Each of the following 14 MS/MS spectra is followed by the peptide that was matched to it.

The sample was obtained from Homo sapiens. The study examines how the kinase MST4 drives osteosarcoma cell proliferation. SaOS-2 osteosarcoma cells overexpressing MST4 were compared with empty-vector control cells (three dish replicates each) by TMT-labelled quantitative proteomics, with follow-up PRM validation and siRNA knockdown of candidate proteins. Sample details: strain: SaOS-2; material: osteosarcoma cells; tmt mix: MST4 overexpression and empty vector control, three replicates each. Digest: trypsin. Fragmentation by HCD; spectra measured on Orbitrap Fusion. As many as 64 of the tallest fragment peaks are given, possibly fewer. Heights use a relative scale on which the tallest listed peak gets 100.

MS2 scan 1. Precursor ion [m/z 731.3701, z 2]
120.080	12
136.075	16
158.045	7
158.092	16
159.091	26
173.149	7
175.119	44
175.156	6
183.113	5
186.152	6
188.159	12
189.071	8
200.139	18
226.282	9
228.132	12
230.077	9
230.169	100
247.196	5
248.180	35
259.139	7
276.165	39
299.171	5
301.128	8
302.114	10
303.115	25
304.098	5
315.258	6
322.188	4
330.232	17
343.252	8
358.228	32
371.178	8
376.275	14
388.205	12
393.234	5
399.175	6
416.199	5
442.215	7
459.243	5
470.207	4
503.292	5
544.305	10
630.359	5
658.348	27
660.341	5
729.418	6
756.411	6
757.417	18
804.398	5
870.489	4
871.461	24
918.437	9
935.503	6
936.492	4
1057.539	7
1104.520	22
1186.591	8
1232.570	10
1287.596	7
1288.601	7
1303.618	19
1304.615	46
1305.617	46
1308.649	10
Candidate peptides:
- [+229.1629]-QWNVNWETR (confidence 90%)
What each peak is: 175.119 -> y1; 276.165 -> y2; 804.398 -> y6; 918.437 -> y7; 1104.520 -> y8; 358.228 -> b1; 544.305 -> b2; 658.348 -> b3; 757.417 -> b4; 871.461 -> b5; 1057.539 -> b6; 1186.591 -> b7; 158.092 -> y1-NH3; 259.139 -> y2-NH3; 330.232 -> a1; 630.359 -> a3; 729.418 -> a4; 159.091 -> imm. W; 230.169 -> cleaved tag

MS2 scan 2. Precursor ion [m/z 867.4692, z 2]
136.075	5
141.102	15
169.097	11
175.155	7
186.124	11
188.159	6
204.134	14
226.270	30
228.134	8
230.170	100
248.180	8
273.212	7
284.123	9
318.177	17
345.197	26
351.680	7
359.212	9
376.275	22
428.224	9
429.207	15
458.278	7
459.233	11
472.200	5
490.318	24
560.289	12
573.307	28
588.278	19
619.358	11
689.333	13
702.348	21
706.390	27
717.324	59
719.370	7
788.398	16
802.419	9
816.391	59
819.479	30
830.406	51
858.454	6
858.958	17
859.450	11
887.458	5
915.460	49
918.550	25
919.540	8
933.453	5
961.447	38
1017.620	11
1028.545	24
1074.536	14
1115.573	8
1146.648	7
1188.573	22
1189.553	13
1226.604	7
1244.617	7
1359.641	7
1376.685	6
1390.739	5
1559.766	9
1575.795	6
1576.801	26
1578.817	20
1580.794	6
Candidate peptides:
- [+229.1629]-DNEEVVLSENK[+229.1629] (confidence 99%)
What each peak is: 376.275 -> y1; 490.318 -> y2; 619.358 -> y3; 706.390 -> y4; 819.479 -> y5; 918.550 -> y6; 1017.620 -> y7; 1146.648 -> y8; 345.197 -> b1; 459.233 -> b2; 588.278 -> b3; 717.324 -> b4; 816.391 -> b5; 915.460 -> b6; 1028.545 -> b7; 1115.573 -> b8; 1244.617 -> b9; 1226.604 -> b9-H2O; 560.289 -> a3; 689.333 -> a4; 788.398 -> a5; 858.454 -> p-H2O++; 858.958 -> p-NH3++; 472.200 -> int NEEV; 230.170 -> cleaved tag

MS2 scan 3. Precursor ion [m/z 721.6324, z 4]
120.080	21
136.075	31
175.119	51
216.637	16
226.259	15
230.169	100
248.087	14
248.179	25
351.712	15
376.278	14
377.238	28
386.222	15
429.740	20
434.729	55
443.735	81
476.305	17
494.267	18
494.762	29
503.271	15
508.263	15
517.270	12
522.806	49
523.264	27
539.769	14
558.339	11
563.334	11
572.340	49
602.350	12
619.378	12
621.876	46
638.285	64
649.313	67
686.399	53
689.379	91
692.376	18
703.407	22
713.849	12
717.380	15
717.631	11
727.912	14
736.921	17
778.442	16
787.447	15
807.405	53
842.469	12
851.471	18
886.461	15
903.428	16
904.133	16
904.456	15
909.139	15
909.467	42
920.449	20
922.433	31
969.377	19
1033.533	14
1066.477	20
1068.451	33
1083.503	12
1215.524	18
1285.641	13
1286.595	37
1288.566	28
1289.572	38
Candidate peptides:
- [+229.1629]-GAEK[+229.1629]AEVVETTQVYTEEETRR (confidence 99%)
What each peak is: 175.119 -> y1; 216.637 -> y3++; 920.449 -> y7; 1083.503 -> y8; 522.806 -> b6++; 572.340 -> b7++; 621.876 -> b8++; 686.399 -> b9++; 736.921 -> b10++; 787.447 -> b11++; 851.471 -> b12++; 1066.477 -> y8-NH3; 563.334 -> b7-H2O++; 727.912 -> b10-H2O++; 778.442 -> b11-H2O++; 842.469 -> b12-H2O++; 717.380 -> p-NH3++++; 136.075 -> imm. Y; 230.169 -> cleaved tag; 717.631 -> p-NH3++++ 13C

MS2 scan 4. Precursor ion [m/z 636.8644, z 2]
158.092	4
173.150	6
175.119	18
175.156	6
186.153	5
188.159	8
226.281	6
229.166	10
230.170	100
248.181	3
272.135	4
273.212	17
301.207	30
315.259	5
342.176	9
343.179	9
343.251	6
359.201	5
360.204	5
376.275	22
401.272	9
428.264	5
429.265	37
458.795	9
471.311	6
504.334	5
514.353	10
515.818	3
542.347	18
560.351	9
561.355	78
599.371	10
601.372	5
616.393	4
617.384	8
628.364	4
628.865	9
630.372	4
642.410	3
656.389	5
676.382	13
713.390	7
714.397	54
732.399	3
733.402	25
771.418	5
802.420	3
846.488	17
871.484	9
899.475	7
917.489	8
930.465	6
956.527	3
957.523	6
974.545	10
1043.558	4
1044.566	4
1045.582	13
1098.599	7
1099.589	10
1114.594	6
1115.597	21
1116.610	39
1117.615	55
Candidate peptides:
- [+229.1629]-LQANQSLNR (confidence 90%)
What each peak is: 175.119 -> y1; 802.420 -> y7; 930.465 -> y8; 343.251 -> b1; 471.311 -> b2; 542.347 -> b3; 656.389 -> b4; 871.484 -> b6; 1098.599 -> b8; 158.092 -> y1-NH3; 272.135 -> y2-NH3; 315.259 -> a1; 514.353 -> a3; 628.364 -> p-NH3++; 230.170 -> cleaved tag

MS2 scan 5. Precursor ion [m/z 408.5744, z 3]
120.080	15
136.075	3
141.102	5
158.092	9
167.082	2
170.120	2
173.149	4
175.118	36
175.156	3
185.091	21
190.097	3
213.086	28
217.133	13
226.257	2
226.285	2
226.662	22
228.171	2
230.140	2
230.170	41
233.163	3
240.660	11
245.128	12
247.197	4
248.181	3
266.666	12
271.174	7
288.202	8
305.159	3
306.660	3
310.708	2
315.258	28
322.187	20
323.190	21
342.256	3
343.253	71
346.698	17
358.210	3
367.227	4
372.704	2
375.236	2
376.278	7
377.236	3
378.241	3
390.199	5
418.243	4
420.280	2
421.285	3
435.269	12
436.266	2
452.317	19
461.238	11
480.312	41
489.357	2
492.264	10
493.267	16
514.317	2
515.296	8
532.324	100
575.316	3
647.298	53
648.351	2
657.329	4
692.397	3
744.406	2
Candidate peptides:
- [+229.1629]-LHPDPFLR (confidence 99%)
What each peak is: 175.118 -> y1; 288.202 -> y2; 435.269 -> y3; 532.324 -> y4; 266.666 -> y4++; 744.406 -> y6; 372.704 -> y6++; 343.253 -> b1; 480.312 -> b2; 240.660 -> b2++; 692.397 -> b4; 346.698 -> b4++; 158.092 -> y1-NH3; 271.174 -> y2-NH3; 418.243 -> y3-NH3; 515.296 -> y4-NH3; 315.258 -> a1; 452.317 -> a2; 185.091 -> int PD-CO; 213.086 -> int PD; 217.133 -> int PF-CO; 245.128 -> int PF; 358.210 -> int PFL; 120.080 -> imm. F; 230.170 -> cleaved tag

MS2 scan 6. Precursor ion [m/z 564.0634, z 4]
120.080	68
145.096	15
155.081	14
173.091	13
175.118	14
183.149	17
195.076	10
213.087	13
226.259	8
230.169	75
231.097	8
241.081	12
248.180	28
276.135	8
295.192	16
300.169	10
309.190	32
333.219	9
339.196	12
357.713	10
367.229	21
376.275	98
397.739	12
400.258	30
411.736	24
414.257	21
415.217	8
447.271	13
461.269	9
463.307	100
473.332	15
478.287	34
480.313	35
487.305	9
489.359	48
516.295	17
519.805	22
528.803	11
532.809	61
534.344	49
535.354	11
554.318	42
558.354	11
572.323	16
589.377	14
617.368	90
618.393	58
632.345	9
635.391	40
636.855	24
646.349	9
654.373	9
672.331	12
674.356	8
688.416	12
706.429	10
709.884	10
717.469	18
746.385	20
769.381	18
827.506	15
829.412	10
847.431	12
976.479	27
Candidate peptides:
- [+229.1629]-HLHPIQTSFQEATASK[+229.1629] (confidence 99%)
What each peak is: 376.275 -> y1; 463.307 -> y2; 534.344 -> y3; 635.391 -> y4; 706.429 -> y5; 367.229 -> b1; 480.313 -> b2; 617.368 -> b3; 309.190 -> b3++; 357.713 -> b4++; 827.506 -> b5; 414.257 -> b5++; 478.287 -> b6++; 572.323 -> b8++; 709.884 -> b10++; 688.416 -> y5-H2O; 519.805 -> b7-H2O++; 636.855 -> b9-H2O++; 589.377 -> a3; 145.096 -> int AT-CO; 155.081 -> int AT-H2O; 173.091 -> int AT; 276.135 -> int FQ; 120.080 -> imm. F; 230.169 -> cleaved tag

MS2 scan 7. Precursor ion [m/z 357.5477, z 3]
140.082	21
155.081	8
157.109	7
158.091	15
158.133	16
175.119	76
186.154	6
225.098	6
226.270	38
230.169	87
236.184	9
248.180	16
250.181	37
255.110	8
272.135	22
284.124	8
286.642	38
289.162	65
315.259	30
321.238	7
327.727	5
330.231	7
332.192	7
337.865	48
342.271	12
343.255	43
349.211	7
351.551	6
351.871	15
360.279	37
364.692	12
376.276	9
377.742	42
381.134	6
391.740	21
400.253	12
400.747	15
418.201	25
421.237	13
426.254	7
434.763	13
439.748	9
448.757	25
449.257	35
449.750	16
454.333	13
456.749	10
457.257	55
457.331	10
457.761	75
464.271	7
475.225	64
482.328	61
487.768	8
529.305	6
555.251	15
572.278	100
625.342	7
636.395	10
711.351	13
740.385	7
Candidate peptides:
- [+229.1629]-IRPGENR (confidence 99%)
What each peak is: 175.119 -> y1; 289.162 -> y2; 418.201 -> y3; 475.225 -> y4; 572.278 -> y5; 286.642 -> y5++; 364.692 -> y6++; 343.255 -> b1; 250.181 -> b2++; 391.740 -> b5++; 448.757 -> b6++; 157.109 -> y1-H2O; 158.091 -> y1-NH3; 272.135 -> y2-NH3; 555.251 -> y5-NH3; 711.351 -> y6-NH3; 482.328 -> b2-NH3; 636.395 -> b4-NH3; 315.259 -> a1; 351.871 -> p-NH3+++; 155.081 -> int PG; 284.124 -> int PGE; 230.169 -> cleaved tag

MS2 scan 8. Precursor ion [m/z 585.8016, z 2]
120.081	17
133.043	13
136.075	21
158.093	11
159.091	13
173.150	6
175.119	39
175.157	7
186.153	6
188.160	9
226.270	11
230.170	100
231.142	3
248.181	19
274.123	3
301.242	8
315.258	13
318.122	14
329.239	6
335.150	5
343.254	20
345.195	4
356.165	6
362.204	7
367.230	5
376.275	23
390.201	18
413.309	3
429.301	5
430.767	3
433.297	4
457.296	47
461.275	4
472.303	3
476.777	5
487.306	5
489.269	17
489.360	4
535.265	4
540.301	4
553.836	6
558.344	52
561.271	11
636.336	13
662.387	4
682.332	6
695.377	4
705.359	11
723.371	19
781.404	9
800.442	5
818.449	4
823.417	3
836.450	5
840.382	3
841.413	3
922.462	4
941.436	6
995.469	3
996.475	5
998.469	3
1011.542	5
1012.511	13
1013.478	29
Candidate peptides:
- [+229.1629]-C[+57.0215]VFSLC[+57.0215]R (confidence 99%)
What each peak is: 175.119 -> y1; 335.150 -> y2; 535.265 -> y4; 682.332 -> y5; 781.404 -> y6; 390.201 -> b1; 489.269 -> b2; 636.336 -> b3; 723.371 -> b4; 836.450 -> b5; 996.475 -> b6; 158.093 -> y1-NH3; 318.122 -> y2-NH3; 705.359 -> b4-H2O; 818.449 -> b5-H2O; 362.204 -> a1; 461.275 -> a2; 695.377 -> a4; 120.081 -> imm. F; 133.043 -> imm. C(cam); 230.170 -> cleaved tag

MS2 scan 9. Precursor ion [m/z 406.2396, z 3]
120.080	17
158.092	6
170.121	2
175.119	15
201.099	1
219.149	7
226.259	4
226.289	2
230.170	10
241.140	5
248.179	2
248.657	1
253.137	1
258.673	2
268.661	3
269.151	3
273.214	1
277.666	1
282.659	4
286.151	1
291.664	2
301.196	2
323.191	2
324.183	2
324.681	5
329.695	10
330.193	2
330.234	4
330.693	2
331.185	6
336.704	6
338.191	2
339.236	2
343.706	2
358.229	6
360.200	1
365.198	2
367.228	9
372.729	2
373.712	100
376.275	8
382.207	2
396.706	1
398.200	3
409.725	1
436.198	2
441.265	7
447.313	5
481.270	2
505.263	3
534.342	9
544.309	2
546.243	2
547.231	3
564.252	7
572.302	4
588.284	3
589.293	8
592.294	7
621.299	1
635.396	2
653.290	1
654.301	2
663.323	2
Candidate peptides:
- [+229.1629]-HNTTSAK[+229.1629] (confidence 90%)
What each peak is: 376.275 -> y1; 447.313 -> y2; 534.342 -> y3; 635.396 -> y4; 367.228 -> b1; 481.270 -> b2; 241.140 -> b2++; 291.664 -> b3++; 258.673 -> y3-H2O++; 282.659 -> b3-H2O++; 339.236 -> a1; 230.170 -> cleaved tag

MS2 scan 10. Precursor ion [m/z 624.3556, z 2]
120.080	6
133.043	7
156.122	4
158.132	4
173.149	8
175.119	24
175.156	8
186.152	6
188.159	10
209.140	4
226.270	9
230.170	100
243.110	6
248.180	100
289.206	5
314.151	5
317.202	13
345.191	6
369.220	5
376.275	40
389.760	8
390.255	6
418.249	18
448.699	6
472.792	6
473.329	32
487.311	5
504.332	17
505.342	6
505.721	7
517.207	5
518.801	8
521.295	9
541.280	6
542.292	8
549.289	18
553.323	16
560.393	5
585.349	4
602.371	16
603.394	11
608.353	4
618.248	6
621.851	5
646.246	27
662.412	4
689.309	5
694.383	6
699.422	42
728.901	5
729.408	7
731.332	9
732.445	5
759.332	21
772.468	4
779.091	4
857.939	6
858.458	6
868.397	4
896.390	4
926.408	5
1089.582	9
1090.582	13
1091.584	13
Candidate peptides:
- [+229.1629]-STMPPEK[+229.1629] (confidence 95%)
What each peak is: 376.275 -> y1; 602.371 -> y3; 699.422 -> y4; 317.202 -> b1; 418.249 -> b2; 549.289 -> b3; 487.311 -> y2-H2O; 585.349 -> y3-NH3; 289.206 -> a1; 390.255 -> a2; 521.295 -> a3; 230.170 -> cleaved tag

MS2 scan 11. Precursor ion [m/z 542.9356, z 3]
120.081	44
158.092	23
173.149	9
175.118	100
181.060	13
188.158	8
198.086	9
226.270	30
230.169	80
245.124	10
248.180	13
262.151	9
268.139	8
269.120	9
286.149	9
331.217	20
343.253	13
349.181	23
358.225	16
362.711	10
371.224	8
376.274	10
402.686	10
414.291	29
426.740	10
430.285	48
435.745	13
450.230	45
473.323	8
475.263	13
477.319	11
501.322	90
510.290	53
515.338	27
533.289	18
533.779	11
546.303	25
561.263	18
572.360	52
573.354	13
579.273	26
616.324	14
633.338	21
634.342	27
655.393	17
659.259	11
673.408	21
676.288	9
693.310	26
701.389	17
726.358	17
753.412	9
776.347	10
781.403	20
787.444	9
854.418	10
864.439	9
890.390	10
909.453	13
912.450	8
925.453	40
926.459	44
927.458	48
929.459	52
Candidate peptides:
- [+229.1629]-TVAATNM[+15.9949]NETSSR (confidence 99%)
What each peak is: 175.118 -> y1; 262.151 -> y2; 349.181 -> y3; 450.230 -> y4; 579.273 -> y5; 693.310 -> y6; 331.217 -> b1; 430.285 -> b2; 501.322 -> b3; 572.360 -> b4; 673.408 -> b5; 787.444 -> b6; 158.092 -> y1-NH3; 245.124 -> y2-NH3; 561.263 -> y5-H2O; 676.288 -> y6-NH3; 776.347 -> y7-CH4SO; 890.390 -> y8-CH4SO; 655.393 -> b5-H2O; 473.323 -> a3; 230.169 -> cleaved tag

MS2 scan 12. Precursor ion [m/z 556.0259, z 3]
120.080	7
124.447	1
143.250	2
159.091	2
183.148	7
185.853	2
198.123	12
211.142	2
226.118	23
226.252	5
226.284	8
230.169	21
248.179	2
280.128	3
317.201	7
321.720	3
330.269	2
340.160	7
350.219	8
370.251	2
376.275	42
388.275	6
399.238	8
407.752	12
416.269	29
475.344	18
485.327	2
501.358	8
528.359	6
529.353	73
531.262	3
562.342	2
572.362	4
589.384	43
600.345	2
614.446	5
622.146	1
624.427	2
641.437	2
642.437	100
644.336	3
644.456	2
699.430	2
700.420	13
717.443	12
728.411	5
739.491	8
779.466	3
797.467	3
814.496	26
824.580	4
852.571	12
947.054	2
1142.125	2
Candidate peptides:
- [+229.1629]-SVILPLPQNVK[+229.1629] (confidence 99%)
What each peak is: 376.275 -> y1; 475.344 -> y2; 589.384 -> y3; 717.443 -> y4; 814.496 -> y5; 407.752 -> y5++; 317.201 -> b1; 416.269 -> b2; 529.353 -> b3; 642.437 -> b4; 739.491 -> b5; 852.571 -> b6; 572.362 -> y3-NH3; 699.430 -> y4-H2O; 700.420 -> y4-NH3; 797.467 -> y5-NH3; 399.238 -> y5-NH3++; 624.427 -> b4-H2O; 388.275 -> a2; 501.358 -> a3; 614.446 -> a4; 824.580 -> a6; 183.148 -> int LP-CO; 198.123 -> int PQ-CO; 211.142 -> int LP; 226.118 -> int PQ; 340.160 -> int PQN; 230.169 -> cleaved tag

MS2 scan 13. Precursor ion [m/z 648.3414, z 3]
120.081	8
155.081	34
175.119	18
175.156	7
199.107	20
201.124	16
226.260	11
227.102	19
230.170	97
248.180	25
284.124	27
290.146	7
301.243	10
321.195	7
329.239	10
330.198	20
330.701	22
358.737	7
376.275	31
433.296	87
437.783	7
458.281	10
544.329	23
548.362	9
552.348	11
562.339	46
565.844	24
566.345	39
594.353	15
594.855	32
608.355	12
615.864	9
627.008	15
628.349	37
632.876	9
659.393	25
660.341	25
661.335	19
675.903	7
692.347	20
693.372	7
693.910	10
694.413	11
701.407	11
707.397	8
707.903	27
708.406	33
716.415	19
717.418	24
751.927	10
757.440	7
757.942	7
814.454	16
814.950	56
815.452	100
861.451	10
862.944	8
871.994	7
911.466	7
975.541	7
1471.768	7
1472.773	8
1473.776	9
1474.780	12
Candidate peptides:
- [+229.1629]-K[+229.1629]EWLTNFM[+15.9949]EDR (confidence 90%)
What each peak is: 175.119 -> y1; 290.146 -> y2; 358.737 -> b2++; 615.864 -> b6++; 627.008 -> p-CH4SO+++; 120.081 -> imm. F; 230.170 -> cleaved tag

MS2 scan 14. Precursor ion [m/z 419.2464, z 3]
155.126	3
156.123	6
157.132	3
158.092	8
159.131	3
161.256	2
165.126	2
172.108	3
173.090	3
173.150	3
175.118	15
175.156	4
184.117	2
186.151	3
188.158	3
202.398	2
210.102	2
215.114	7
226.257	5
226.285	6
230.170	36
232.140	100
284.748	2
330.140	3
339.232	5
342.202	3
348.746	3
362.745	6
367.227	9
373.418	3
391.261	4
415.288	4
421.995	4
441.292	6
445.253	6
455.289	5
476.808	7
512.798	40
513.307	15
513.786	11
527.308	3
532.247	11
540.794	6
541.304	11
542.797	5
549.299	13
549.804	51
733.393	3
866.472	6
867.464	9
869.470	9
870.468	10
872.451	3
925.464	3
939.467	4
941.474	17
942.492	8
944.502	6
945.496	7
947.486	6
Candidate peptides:
- [+229.1629]-HK[+229.1629]GQDGR (confidence 99%)
What each peak is: 175.118 -> y1; 232.140 -> y2; 532.247 -> y5; 445.253 -> y6++; 367.227 -> b1; 184.117 -> b1++; 362.745 -> b2++; 391.261 -> b3++; 455.289 -> b4++; 512.798 -> b5++; 541.304 -> b6++; 158.092 -> y1-NH3; 215.114 -> y2-NH3; 330.140 -> y3-NH3; 339.232 -> a1; 415.288 -> int K[+229.1629]G; 230.170 -> cleaved tag